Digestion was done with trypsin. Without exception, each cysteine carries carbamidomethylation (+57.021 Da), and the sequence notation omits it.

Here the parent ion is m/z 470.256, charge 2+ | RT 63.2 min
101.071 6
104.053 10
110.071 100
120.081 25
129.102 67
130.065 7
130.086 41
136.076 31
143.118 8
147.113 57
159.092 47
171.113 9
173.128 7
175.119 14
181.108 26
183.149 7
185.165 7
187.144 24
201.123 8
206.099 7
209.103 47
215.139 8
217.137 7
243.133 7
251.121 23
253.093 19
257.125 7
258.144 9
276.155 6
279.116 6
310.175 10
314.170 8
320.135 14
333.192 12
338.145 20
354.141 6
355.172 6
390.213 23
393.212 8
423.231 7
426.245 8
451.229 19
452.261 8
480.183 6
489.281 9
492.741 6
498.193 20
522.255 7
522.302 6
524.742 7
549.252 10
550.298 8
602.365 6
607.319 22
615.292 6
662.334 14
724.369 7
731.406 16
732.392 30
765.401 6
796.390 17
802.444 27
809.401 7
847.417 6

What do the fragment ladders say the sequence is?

Precursor m/z = 470.256, charge = 2+, neutral mass = 938.497 Da.

y series from the C-terminal end, starting value H2O + H+ (19.018):
y1 147.113: +128.095 = K
y2 333.192: +186.079 = W
y3 390.213: +57.021 = G
y4 489.281: +99.068 = V
y5 602.365: +113.084 = L/I
y6 731.406: +129.041 = E
y7 802.444: +71.038 = A
Step from the final y ion to the whole peptide (MH+): 137.06 = H

b ladder, starting at 1.007 for a proton, read from the N-terminus:
b2 209.103: +208.096 = a gap, perhaps A + H
b3 338.145: +129.042 = E
b4 451.229: +113.084 = L/I
b5 550.298: +99.069 = V
b6 607.319: +57.021 = G
How far from the last b ion to MH+ minus water? 314.18 = a gap, perhaps K + W

The matched sequence, HAELVGWK, has a theoretical mass of 938.497 Da. The masses do not tell L from I, so that choice is not read from the ladders.

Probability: 99%
Ion assignments:
- 110.071: imm. H
- 129.102: y1-H2O
- 130.086: y1-NH3
- 147.113: y1
- 159.092: imm. W
- 181.108: a2
- 209.103: b2
- 215.139: internal EL-CO
- 243.133: internal EL
- 314.170: internal AEL
- 320.135: b3-H2O
- 333.192: y2
- 338.145: b3
- 390.213: y3
- 393.212: y7-NH3(2+)
- 423.231: a4
- 451.229: b4
- 489.281: y4
- 522.302: a5
- 550.298: b5
- 602.365: y5
- 607.319: b6
- 731.406: y6
- 802.444: y7